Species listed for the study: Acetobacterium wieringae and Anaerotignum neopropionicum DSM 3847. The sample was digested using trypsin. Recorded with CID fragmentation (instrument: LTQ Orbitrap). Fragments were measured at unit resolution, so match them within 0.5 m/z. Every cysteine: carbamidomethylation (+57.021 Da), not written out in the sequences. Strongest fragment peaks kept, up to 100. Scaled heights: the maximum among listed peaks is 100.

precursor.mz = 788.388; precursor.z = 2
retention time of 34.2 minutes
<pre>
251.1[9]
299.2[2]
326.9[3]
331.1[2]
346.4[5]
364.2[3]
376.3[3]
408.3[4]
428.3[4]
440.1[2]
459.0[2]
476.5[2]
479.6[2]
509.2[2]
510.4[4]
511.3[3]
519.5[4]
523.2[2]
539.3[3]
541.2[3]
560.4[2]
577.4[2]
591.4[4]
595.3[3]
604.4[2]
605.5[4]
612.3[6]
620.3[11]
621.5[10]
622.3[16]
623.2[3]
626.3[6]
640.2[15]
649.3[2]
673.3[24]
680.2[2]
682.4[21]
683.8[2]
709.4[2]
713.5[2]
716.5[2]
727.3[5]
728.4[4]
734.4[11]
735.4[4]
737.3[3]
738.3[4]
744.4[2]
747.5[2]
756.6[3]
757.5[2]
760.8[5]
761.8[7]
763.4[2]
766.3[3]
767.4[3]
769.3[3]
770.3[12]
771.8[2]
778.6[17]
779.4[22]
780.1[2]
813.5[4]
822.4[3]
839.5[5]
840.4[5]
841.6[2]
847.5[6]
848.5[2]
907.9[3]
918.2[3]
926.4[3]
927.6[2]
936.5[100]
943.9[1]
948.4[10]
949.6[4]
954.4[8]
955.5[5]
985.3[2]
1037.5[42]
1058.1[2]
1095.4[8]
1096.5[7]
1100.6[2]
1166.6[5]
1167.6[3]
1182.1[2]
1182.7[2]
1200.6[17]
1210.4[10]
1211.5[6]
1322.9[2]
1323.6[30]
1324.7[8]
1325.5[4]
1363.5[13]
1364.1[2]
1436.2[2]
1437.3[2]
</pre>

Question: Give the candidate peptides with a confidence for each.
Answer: LVYYTPTFDDSVR
Match probability: 99%

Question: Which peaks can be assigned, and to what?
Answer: [(376.3, "b3"), (539.3, "b4"), (591.4, "y5"), (612.3, "a5"), (622.3, "b5-H2O"), (623.2, "b5-H2O isotope"), (640.2, "b5"), (673.3, "y11-H2O++"), (682.4, "y11++"), (737.3, "b6"), (738.3, "y6"), (779.4, "precursor-H2O++"), (822.4, "y7-NH3"), (839.5, "y7"), (936.5, "y8"), (1037.5, "y9"), (1200.6, "y10"), (1363.5, "y11")]

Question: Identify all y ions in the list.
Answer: y5, y6, y7, y8, y9, y10 and y11.

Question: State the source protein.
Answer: FAD-binding protein (ACWI_13420, A0A1F2PJL2, Acetobacterium wieringae), residues 253 to 265; number of other genes with the same peptide: 1.

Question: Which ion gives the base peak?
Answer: At m/z 936.5: y8, corresponding to the last 8 residues (PTFDDSVR), charge 1+.

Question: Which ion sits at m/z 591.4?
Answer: The signal at m/z 591.4 is annotated y5: the last 5 residues (DDSVR), charge 1+.